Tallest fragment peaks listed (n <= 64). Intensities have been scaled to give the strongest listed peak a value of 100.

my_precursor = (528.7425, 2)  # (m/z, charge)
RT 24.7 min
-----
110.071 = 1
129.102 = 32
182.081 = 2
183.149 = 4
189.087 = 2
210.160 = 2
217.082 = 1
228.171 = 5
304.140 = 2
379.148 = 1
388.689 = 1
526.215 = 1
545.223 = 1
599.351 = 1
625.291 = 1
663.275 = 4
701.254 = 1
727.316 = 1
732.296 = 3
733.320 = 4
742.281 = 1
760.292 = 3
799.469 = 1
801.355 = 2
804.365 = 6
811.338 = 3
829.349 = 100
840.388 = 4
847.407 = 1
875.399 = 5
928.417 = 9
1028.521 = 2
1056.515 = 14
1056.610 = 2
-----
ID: SELHEHAAY
Confidence in the match: 90%
Mass error: +3.0 ppm; Cleavages seen: 5 of 8; Stretches of unproven order: S1-E2, H4-H6
Matched peaks: {"110.07": "Imm-H", "182.08": "y1", "189.09": "a2", "217.08": "b2", "727.32": "y6", "733.32": "b6", "804.37": "b7", "847.41": "a8", "875.40": "b8"}

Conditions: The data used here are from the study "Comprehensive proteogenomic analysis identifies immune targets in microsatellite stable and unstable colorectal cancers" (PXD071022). Sample from Homo sapiens. Enzyme: none (no digestion step). Mass spectrometer: Orbitrap Ascend.